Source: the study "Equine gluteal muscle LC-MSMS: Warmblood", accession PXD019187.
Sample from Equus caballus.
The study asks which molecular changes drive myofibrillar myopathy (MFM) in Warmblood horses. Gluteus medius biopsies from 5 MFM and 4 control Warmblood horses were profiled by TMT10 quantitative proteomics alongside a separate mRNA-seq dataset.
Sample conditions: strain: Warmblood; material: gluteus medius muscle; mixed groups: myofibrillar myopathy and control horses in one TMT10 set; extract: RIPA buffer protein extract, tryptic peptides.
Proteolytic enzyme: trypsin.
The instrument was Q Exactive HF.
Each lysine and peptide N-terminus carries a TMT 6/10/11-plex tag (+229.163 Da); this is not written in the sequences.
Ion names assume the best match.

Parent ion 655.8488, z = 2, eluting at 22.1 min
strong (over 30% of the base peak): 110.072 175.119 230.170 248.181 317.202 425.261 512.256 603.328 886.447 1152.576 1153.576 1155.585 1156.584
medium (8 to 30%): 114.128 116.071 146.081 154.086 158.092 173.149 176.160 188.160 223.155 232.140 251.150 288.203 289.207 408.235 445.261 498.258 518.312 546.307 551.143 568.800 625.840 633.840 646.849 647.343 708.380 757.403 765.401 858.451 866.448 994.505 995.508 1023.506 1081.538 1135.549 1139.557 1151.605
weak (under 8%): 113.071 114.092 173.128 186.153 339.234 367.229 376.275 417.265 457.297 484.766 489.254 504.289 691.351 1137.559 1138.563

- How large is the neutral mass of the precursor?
  1309.683 Da, calculated as (m/z − 1.00728) × 2.

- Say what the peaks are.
  y1 +R at 175.119, y2 +L at 288.203, y3 +H at 425.261, y6 +PGE at 708.380, y7 +G at 765.401, y8 +T at 866.448, y9 +Q at 994.505, b1 +S at 317.202, b2 +Q at 445.261, b3 +T at 546.307, b4 +G at 603.328, b6 +PG at 757.403, b7 +E at 886.447, b8 +H at 1023.506, b8^2 at 512.256, b9^2 +L at 568.800, y1-NH3 at 158.092, y3-NH3 at 408.235, y6-NH3 at 691.351, a1 at 289.207, a2 at 417.265, a3 at 518.312, a7 at 858.451, a8 at 995.508, precursor-H2O^2 at 646.849, precursor-NH3^2 at 647.343, int HL-CO at 223.155, int HL at 251.150, immonium H at 110.072, tag ion at 230.170

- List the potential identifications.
  SQTGPGEHLR - near certain, 99%